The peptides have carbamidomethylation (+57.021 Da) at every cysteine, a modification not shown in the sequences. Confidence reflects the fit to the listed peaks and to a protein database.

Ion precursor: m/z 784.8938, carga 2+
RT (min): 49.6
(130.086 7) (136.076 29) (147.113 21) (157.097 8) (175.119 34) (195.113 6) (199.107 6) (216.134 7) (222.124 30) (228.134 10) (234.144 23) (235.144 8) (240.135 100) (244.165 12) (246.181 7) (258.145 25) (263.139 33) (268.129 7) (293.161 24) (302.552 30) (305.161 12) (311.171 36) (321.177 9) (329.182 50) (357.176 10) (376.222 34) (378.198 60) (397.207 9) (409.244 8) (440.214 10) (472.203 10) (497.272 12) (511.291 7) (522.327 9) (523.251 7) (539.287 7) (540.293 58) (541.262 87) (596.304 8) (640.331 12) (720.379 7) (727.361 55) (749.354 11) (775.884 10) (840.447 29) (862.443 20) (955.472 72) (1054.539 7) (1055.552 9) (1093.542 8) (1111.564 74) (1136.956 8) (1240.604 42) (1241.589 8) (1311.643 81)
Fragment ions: y1 +K 147.11 | y2 +S 234.14 | y3 +S 321.18 | y4 +G 378.20 | y5 +Y 541.26 | y6 +V 640.33 | y7 +S 727.36 | y8 +L 840.45 | y9 +D 955.47 | y10 +V 1054.54 | y11 +G 1111.56 | y12 +E 1240.60 | y13 +A 1311.64 | y14^2+ +K 720.38 | b2 +EK 258.15 | b3 +A 329.18 | b11^2+ 596.30 | y1-NH3 130.09 | y2-H2O 216.13 | y5-H2O 523.25 | b2-H2O 240.14 | b3-H2O 311.17 | b4-H2O 440.21 | precursor-H2O^2+ 775.88 | internal GV 157.10 | internal VY-CO 235.14 | internal VY 263.14 | internal AEGV 357.18 | imm. Y 136.08 | y10 iso1 1055.55
Plausible peptides:
1) EKAEGVDLSVYGSSK (confidence 0.99)
Molecular formula: C67H109N17O26; Monoisotopic mass: 1567.7730 Da; Intensity explained: 71%; Bonds covered: 14 of 14; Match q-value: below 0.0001; Protein: GDP-mannose 3,5-epimerase 2 (KK1_011074, A0A151TXQ6); Order not shown by the fragments: none

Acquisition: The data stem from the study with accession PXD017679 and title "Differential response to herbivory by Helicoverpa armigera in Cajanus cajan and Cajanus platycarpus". The sample analysed here came from Cajanus cajan. Experimental condition: material: leaf. Digestion protease: trypsin. Instrument used: Q Exactive HF.